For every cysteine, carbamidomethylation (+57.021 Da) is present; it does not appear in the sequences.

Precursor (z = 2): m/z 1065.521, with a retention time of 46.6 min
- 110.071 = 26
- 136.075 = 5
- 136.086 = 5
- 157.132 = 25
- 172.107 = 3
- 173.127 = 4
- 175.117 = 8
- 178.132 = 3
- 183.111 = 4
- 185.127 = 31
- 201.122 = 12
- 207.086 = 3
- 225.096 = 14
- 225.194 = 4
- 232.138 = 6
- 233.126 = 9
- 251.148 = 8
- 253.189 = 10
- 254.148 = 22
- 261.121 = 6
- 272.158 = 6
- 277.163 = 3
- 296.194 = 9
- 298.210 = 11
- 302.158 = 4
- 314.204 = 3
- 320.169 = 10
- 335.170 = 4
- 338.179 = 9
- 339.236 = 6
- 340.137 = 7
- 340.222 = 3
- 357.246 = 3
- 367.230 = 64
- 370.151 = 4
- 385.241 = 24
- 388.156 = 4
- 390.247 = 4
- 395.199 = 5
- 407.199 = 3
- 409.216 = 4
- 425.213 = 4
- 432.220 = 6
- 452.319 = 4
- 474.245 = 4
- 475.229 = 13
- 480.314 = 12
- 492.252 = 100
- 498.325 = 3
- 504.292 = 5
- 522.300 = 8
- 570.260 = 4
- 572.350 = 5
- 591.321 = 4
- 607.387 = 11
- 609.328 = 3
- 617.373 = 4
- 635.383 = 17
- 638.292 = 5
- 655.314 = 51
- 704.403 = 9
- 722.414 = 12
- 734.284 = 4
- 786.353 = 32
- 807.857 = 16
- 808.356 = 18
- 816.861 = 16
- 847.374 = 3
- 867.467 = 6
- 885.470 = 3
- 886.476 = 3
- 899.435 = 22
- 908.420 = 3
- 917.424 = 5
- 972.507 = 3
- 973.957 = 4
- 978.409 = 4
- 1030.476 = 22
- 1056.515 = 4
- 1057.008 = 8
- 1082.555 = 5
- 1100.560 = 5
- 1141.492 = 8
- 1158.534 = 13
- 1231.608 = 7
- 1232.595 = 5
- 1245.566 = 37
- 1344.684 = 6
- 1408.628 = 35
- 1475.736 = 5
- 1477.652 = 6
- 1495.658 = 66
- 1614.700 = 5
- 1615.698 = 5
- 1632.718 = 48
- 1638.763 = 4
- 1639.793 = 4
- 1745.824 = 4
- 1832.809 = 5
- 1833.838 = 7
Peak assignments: 492.252 -> y4, 1495.658 -> y12, 367.230 -> b4-H2O, 655.314 -> y5, 1632.718 -> y13, 1245.566 -> y10, 1408.628 -> y11, 786.353 -> y6, 185.127 -> b2, 110.071 -> Imm-H, 157.132 -> a2, 385.241 -> b4, 899.435 -> y7, 1030.476 -> y8, 808.356 -> y13-H2O 2+ isotope, 635.383 -> b6, 807.857 -> y13-H2O 2+, 816.861 -> y13 2+, 225.096 -> internal HS, 475.229 -> y4-NH3, 1158.534 -> y9, 722.414 -> b7, 201.122 -> internal IS, 480.314 -> b5-H2O, 298.210 -> b3, 607.387 -> a6, 320.169 -> internal SIH-H2O, 296.194 -> internal LIS-H2O, 338.179 -> internal SIH, 704.403 -> b7-H2O, 233.126 -> internal YP-CO, 175.117 -> y1, 251.148 -> internal IH, 1057.008 -> p-NH3 2+, 1231.608 -> b11, 1344.684 -> b12, 1477.652 -> y12-H2O, 261.121 -> internal YP, 867.467 -> b8-H2O, 232.138 -> y2, 1100.560 -> b10, 136.075 -> Imm-Y, 1615.698 -> y13-NH3, 395.199 -> y3, 1475.736 -> b13, 1614.700 -> y13-H2O, 638.292 -> y5-NH3, 1082.555 -> b10-H2O, 474.245 -> y4-H2O, 173.127 -> internal IS-CO, 617.373 -> b6-H2O, 388.156 -> internal HSY, 1056.515 -> p-H2O 2+, 183.111 -> internal IS-H2O, 425.213 -> internal SIHS, 498.325 -> b5, 972.507 -> b9, 314.204 -> internal LIS, 886.476 -> b8 isotope, 207.086 -> internal HS-H2O, 357.246 -> a4, 885.470 -> b8
Best match: ALISIHSYSQMLMYPYGR (confidence 99%)
Modified residues: none
Bonds covered: 16 of 17
Source protein: Carboxypeptidase A5 (CPA5, Q8WXQ8)
Neutral mass: 2129.027 Da
Stretches of unproven order: A1-L2

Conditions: Taxonomy: Homo sapiens. Cleaved with trypsin. Precursor fragmentation: HCD.